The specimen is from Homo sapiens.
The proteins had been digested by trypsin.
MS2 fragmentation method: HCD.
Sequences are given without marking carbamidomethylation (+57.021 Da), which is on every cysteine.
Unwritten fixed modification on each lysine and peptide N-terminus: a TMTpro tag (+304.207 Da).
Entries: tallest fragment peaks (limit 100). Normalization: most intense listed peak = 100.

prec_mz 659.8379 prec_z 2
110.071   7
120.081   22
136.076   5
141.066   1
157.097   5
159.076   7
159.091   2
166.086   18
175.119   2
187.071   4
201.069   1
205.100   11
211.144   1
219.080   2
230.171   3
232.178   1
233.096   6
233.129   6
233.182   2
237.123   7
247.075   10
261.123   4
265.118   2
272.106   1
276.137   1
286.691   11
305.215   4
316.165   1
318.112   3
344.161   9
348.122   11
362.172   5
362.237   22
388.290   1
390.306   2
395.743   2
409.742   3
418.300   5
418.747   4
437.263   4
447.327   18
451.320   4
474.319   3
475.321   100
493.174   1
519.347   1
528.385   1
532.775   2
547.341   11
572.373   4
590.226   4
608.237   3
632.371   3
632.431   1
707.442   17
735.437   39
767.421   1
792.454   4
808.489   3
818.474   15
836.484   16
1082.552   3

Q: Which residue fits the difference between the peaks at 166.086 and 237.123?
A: The gap equals 71.037 and corresponds to alanine (A), which has a residue mass of 71.037.

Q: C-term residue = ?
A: Phenylalanine, symbol F.

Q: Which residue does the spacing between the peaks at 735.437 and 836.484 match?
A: The distance between the peaks is 101.047, which fits the residue mass of threonine (T), 101.048.

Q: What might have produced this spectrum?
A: GLPYTMDAF
Chance of being right: 0.99
Also possible: none in contention

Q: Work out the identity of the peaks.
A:
| m/z | ion |
|---|---|
| 475.32 | b2 |
| 735.44 | b4 |
| 362.24 | b1 |
| 120.08 | imm(F) |
| 447.33 | a2 |
| 166.09 | y1 |
| 707.44 | a4 |
| 836.48 | b5 |
| 818.47 | b5-H2O |
| 348.12 | TMD internal |
| 205.10 | TM-CO internal |
| 247.08 | MD internal |
| 344.16 | PYT-H2O internal |
| 159.08 | DA-CO internal |
| 237.12 | y2 |
| 233.10 | TM internal |
| 233.13 | PY-CO internal |
| 136.08 | imm(Y) |
| 362.17 | PYT internal |
| 187.07 | DA internal |
| 261.12 | PY internal |
| 305.22 | tag ion |
| 572.37 | b3 |
| 1082.55 | b7 |
| 808.49 | a5 |
| 608.24 | PYTMD internal |
| 318.11 | MDA internal |
| 219.08 | MD-CO internal |
| 265.12 | YT internal |
| 211.14 | LP internal |

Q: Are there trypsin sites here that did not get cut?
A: None.

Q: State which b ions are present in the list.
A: b1, b2, b3, b4, b5 and b7.